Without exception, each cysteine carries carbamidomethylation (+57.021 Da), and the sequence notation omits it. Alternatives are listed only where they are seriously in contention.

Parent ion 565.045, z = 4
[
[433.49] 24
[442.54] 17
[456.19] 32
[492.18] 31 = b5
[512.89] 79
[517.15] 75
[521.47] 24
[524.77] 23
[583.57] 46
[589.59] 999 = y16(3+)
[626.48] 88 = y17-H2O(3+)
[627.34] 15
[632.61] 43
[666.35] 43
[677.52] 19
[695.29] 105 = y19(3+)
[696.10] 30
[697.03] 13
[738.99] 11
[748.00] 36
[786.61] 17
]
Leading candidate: SSSTEPPPPVRQEPAPKPNNK
Confidence: probable
Other candidates: none close
PTMs: none; Elemental formula: C97H157N29O33; Monoisotopic mass: 2256.1499 Da; Matched intensity: 69%; Bond coverage: 2 of 20; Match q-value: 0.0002; Taxon: Mus musculus; Observed mass: 2256.151 Da

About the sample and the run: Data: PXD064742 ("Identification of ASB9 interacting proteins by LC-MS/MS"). Sample: Mus musculus. Conditions of this sample: material: testis lysate; treatment: immunoprecipitation with anti-ASB9 antibody; extract: ASB9 immunoprecipitate, in-gel digest. Digest: trypsin. Instrument used: LTQ Orbitrap Velos. MS2 resolution: low (0.5 m/z tolerance).